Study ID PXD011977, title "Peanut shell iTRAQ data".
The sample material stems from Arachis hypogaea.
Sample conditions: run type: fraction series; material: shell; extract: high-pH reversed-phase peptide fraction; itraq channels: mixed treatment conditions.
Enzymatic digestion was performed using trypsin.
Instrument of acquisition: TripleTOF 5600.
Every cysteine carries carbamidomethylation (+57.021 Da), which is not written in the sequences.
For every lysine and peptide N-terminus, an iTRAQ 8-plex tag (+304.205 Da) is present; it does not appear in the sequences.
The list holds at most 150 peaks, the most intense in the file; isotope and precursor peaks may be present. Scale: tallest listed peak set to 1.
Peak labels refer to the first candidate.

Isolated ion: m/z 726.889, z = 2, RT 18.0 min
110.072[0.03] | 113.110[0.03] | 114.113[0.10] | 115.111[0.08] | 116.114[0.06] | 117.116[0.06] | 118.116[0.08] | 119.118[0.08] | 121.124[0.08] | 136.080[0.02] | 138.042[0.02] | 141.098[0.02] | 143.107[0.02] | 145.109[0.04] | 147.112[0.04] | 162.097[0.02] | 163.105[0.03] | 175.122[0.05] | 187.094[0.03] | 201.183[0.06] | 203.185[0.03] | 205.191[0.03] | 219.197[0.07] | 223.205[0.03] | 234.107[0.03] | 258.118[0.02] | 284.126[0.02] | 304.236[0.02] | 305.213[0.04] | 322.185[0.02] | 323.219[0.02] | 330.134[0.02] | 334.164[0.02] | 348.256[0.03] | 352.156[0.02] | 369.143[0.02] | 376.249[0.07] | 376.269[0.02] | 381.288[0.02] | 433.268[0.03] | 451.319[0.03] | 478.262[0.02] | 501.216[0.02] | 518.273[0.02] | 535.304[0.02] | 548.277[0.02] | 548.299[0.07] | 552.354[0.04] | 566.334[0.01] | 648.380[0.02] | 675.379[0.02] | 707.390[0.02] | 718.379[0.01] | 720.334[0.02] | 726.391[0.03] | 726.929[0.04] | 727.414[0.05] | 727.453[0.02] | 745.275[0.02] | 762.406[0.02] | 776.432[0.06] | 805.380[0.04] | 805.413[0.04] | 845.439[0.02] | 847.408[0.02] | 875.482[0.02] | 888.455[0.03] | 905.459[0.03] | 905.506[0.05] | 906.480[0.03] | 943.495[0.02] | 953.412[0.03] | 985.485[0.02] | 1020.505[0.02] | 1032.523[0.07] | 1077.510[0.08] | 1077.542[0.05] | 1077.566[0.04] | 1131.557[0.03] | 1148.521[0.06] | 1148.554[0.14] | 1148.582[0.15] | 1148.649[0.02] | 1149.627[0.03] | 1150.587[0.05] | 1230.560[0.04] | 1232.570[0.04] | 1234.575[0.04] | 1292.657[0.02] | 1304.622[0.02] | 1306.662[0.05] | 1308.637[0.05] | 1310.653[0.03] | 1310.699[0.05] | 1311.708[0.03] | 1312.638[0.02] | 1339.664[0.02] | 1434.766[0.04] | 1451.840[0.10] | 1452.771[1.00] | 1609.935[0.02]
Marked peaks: reporter at 113.110, reporter at 114.113, reporter at 115.111, reporter at 116.114, reporter at 117.116, reporter at 118.116, reporter at 119.118, y1 at 175.122, cleaved tag at 305.213, y2 at 322.185, a1 at 348.256, b1 at 376.249, b2 at 433.268, y4-NH3 at 518.273, y4 at 535.304, b3 at 548.299, y5 at 648.380, precursor-NH3^2+ at 718.379, y6 at 776.432, b5 at 805.413, y7-NH3 at 888.455, y8 at 1020.505, b7 at 1032.523, y9 at 1077.542, precursor at 1452.771
Rank 1: AGDEQLNVFR - secure
Mods: only the fixed ones
Elemental formula: C56[13C]7H101N18[15N]O20
Intensity explained: 45%
Backbone bonds with an ion: 9 of 9
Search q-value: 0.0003
Stretches of unproven order: none